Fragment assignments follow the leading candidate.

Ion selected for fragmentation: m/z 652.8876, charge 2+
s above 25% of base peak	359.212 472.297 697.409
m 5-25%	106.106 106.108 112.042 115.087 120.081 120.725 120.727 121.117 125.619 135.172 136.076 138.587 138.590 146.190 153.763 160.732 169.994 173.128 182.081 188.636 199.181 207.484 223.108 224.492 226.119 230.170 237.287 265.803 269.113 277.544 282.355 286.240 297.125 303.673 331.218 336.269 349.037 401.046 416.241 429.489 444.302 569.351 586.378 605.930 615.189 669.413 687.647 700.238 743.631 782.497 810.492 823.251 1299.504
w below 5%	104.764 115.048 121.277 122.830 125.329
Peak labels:
136.076  Imm-Y
182.081  y(1)
226.119  PQ internal
230.170  intact tag
269.113  y(2)
331.218  a(1)
359.212  b(1)
444.302  a(2)
472.297  b(2)
569.351  b(3)
669.413  a(4)
697.409  b(4)
782.497  a(5)
810.492  b(5)
Likeliest peptide: (tmt)-EIPQLILSY
Conf.: 0.99
Modifications: a TMT 6/10/11-plex tag on the N-terminus
Molecular formula: C59[13C]4H102N11[15N]O17
Monoisotopic mass: 1303.7590 Da
Precursor mass error: +1.2 ppm
Explained intensity: 55%
Bond coverage: 7 of 8
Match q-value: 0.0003
From protein: Zinc finger protein swm (swm, Q9VIV2)
Protein positions: 958-966
Species: Drosophila melanogaster
Measured neutral mass: 1303.761 Da
Specificity: one end was not made by the enzyme
Order not fixed by the main ion series: none

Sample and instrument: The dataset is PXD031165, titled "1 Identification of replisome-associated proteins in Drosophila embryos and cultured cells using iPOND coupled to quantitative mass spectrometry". Origin (species): Drosophila melanogaster. Sample details: material: whole embryos; time: 3-5 h after egg laying (post-MZT); extract: iPOND streptavidin pull-down of EdU-labelled nascent chromatin; multiplexed conditions: EdU pulse and thymidine chase replicates. The protease used was trypsin. The technique used to fragment the peptides was HCD.